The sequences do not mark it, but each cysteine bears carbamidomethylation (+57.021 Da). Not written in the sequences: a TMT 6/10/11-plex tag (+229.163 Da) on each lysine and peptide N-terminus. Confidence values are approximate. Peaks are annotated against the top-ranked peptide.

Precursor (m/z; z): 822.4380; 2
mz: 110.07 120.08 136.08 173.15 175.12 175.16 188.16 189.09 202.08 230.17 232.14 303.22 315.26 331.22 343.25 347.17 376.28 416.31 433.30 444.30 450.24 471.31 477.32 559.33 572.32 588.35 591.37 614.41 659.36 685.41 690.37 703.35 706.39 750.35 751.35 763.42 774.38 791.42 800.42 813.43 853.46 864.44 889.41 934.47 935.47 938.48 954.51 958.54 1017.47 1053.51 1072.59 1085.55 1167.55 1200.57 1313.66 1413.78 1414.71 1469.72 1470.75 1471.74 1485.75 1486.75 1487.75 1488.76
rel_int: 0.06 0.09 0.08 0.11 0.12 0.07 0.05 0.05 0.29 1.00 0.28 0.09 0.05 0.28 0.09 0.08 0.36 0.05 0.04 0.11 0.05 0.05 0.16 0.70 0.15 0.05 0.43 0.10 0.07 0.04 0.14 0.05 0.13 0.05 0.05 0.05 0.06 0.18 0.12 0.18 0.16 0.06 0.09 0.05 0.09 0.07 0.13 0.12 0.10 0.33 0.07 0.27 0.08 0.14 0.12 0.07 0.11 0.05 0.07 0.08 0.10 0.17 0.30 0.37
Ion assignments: 376.28 [y1] | 477.32 [y2] | 591.37 [y3] | 706.39 [y4] | 853.46 [y5] | 954.51 [y6] | 1085.55 [y7] | 1200.57 [y8] | 1313.66 [y9] | 331.22 [b1] | 444.30 [b2] | 559.33 [b3] | 690.37 [b4] | 791.42 [b5] | 938.48 [b6] | 1053.51 [b7] | 1167.55 [b8] | 303.22 [a1] | 416.31 [a2] | 763.42 [a5] | 813.43 [p-18^2] | 120.08 [Imm-F] | 230.17 [whole tag]
Putative peptide: TLDMTFN(deam)NTK, high, 99%
Modified residues: deamidation on N7
Chemical formula: C66[13C]8H120N14[15N]2O23S
Monoisotopic mass: 1642.8642 Da
Precursor error: -1.7 ppm
Explained intensity: 56%
Cleavages seen: 9 of 9
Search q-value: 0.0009
Precursor neutral mass: 1642.861 Da
Stretches of unproven order: none

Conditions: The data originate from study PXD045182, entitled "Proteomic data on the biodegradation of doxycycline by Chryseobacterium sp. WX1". Material from Chryseobacterium sp. P567 was analysed. Recorded for this sample: strain: WX1; material: cells; time: 24 h; medium: doxycycline degradation medium. The sample was digested using trypsin. Which instrument and fragmentation? Orbitrap Exploris 480 and HCD.